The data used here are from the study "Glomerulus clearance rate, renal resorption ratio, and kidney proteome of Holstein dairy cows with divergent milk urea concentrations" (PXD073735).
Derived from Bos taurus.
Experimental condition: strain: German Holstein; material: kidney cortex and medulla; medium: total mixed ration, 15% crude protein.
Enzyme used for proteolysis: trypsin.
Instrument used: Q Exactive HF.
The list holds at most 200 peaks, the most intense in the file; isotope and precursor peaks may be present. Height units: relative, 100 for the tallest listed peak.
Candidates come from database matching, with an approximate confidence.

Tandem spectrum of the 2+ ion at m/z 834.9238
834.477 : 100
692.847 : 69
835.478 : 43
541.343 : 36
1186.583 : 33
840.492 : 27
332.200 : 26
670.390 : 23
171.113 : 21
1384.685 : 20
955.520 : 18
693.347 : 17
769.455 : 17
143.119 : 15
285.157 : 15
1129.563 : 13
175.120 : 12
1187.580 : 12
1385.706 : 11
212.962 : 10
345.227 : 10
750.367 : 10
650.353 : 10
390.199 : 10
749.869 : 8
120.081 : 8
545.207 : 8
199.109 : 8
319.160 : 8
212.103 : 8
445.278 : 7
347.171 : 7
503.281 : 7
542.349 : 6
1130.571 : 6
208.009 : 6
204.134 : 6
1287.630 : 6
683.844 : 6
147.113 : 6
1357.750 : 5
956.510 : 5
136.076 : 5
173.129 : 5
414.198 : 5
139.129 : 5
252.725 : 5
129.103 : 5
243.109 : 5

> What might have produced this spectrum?
AVNPTGC(+71.04)DAVEPVAVR 99%

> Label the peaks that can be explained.
a2+	143.119
b2+	171.113
y1+	175.120
internal PT	199.109
internal NP	212.103
b3+	285.157
y3+	345.227
y5+	541.343
y5+ 13C	542.349
y6+	670.390
y13-H2O++	683.844
y13++	692.847
y13++ 13C	693.347
y14++	749.869
y14++ 13C	750.367
y7+	769.455
y8+	840.492
y9+	955.520
y10+	1129.563
y10+ 13C	1130.571
y11+	1186.583
y11+ 13C	1187.580
y12+	1287.630
y13+	1384.685

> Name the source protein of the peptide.
Histidine-rich glycoprotein (Fragments) (HRG, P33433), residues 1 to 16 (not unique: other genes encoding it, 2).

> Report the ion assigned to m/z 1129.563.
m/z 1129.563, ion y10+, the last 10 residues (CDAVEPVAVR), charge 1+.

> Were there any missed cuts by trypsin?
Zero.

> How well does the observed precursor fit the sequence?
Taking 834.9223 as the calculated m/z, the error equals +1.8 ppm.